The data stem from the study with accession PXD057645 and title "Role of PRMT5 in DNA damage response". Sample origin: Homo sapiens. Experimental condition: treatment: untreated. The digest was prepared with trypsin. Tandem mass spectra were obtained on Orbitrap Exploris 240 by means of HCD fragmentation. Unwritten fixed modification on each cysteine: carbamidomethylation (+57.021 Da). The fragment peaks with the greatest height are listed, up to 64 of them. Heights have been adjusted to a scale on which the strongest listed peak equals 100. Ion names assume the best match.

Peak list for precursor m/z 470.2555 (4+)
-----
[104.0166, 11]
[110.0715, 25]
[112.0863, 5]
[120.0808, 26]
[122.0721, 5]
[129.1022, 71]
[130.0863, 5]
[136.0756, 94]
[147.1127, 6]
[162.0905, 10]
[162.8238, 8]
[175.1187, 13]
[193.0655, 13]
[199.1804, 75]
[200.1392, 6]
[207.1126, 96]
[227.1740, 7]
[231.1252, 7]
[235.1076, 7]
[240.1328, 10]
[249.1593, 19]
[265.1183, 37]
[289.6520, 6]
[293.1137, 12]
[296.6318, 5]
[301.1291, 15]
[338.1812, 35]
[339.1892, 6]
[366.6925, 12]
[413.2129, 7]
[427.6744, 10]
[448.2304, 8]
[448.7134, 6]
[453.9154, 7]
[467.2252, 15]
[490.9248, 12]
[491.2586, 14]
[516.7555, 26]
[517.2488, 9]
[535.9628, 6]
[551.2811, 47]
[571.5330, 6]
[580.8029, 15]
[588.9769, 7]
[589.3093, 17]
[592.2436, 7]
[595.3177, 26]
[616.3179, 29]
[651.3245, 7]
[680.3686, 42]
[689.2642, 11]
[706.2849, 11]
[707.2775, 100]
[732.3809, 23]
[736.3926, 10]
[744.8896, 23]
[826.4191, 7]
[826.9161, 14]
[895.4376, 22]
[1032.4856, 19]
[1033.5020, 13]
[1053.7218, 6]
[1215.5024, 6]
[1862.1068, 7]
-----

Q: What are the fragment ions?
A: 110.0715 (imm H) | 112.0863 (imm R-NH3) | 136.0756 (imm Y) | 175.1187 (y1) | 199.1804 (a2) | 200.1392 (int KA) | 227.1740 (b2) | 265.1183 (int YE-CO) | 289.6520 (y4-NH3++) | 293.1137 (int YE) | 301.1291 (int HY) | 338.1812 (y2) | 366.6925 (y5++) | 448.2304 (y6++) | 453.9154 (y10+++) | 467.2252 (y3) | 516.7555 (y7++) | 551.2811 (y12+++) | 580.8029 (y8++) | 588.9769 (y13+++) | 595.3177 (y4) | 616.3179 (y9++) | 680.3686 (y10++) | 732.3809 (y5) | 744.8896 (y11++) | 826.4191 (y12++) | 895.4376 (y6) | 1032.4856 (y7)

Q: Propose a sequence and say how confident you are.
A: LIYEKAKHYHKEYR [very high]

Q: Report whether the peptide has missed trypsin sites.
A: 3, on the C-terminal side of K5, K7 and K11.

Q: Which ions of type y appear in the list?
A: y1, y2, y3, y4, y5, y6, y7, y8, y9, y10, y11, y12 and y13.

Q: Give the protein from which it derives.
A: Large ribosomal subunit protein uL30 (RPL7, P18124), residues 49 to 62.

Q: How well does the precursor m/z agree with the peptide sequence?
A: -1.0 ppm, based on a calculated m/z of 470.2560.